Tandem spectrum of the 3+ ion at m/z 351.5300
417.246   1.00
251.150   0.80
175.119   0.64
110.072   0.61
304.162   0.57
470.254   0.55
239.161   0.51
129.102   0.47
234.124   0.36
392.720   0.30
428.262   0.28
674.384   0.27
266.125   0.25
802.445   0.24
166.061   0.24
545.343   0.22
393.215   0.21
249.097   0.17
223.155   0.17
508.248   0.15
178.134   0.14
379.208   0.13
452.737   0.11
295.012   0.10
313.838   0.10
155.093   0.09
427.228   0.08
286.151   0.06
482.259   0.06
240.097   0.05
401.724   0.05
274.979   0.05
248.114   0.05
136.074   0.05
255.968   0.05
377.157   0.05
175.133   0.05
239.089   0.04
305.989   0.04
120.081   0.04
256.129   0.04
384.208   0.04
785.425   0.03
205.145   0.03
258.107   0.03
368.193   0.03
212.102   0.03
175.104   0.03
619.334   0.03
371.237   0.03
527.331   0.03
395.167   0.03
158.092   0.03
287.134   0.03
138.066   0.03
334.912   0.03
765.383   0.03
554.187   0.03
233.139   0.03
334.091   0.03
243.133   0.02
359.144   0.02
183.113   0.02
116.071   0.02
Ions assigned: 417.246 y3, 251.150 b2, 175.119 y1, 110.072 imm H, 304.162 y2, 470.254 y7++, 392.720 y6-H2O++, 674.384 y5, 266.125 int(HQ), 802.445 y6, 545.343 y4, 393.215 y6-NH3++, 223.155 a2, 508.248 b4, 379.208 b3, 313.838 y7+++, 286.151 y2-H2O, 240.097 int(QE-H2O), 401.724 y6++, 377.157 int(HQE-H2O), 258.107 int(QE), 527.331 y4-H2O, 395.167 int(HQE), 158.092 y1-NH3, 287.134 y2-NH3, 233.139 b2-H2O, 243.133 int(LE)
Sequence: LHQEKLER, highly likely
Formula: C45H77N15O14; Cleavages seen: 7 of 7; From protein: Transcription factor AP-4 (TFAP4, Q01664); Position in protein: 207-214; Organism: Homo sapiens; Measured neutral mass: 1051.568 Da; Residues whose order the peaks leave open: none

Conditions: organism=Homo sapiens. Ion dissociation was performed by HCD.